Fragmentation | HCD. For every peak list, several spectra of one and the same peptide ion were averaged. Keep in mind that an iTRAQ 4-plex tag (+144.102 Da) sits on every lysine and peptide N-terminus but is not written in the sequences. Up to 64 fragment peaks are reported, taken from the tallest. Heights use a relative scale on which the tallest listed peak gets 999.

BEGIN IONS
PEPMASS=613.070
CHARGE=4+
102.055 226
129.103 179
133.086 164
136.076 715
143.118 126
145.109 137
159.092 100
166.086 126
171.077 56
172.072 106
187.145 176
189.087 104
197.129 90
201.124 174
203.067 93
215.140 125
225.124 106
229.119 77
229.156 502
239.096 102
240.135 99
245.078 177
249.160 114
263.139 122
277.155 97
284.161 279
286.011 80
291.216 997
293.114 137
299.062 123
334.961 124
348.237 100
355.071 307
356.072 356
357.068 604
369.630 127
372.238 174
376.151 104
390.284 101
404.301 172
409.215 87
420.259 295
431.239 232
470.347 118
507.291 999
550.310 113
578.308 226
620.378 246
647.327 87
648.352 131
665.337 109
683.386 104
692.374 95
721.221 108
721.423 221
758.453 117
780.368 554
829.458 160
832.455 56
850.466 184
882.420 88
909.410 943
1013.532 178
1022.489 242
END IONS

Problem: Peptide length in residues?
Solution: Residues: 20.

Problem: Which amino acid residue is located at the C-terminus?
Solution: The residue is lysine (K).

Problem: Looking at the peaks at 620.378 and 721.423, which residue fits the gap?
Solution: With a residue mass of 101.048, threonine (T) matches the gap of 101.045.

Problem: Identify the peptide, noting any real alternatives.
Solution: AGTGFSDEILSTLYETLSEK (almost certain)

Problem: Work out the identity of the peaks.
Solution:
291.216,y1
420.259,y2
507.291,y3
620.378,y4
721.423,y5
850.466,y6
1013.532,y7
431.239,b4
578.308,b5
665.337,b6
780.368,b7
909.410,b8
1022.489,b9
832.455,y6-H2O
647.327,b6-H2O
550.310,a5
171.077,internal ST-H2O
187.145,internal TL-CO
189.087,internal ST
197.129,internal TL-H2O
201.124,internal LS
203.067,internal SD
215.140,internal TL
245.078,internal DE
249.160,internal LY-CO
277.155,internal LY
293.114,internal YE
102.055,imm. E
136.076,imm. Y
145.109,tag ion

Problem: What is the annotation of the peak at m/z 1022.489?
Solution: The ion b9 accounts for m/z 1022.489: the first 9 residues (AGTGFSDEI), charge 1+.

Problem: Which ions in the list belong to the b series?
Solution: b4, b5, b6, b7, b8 and b9.

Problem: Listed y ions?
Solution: y1, y2, y3, y4, y5, y6 and y7.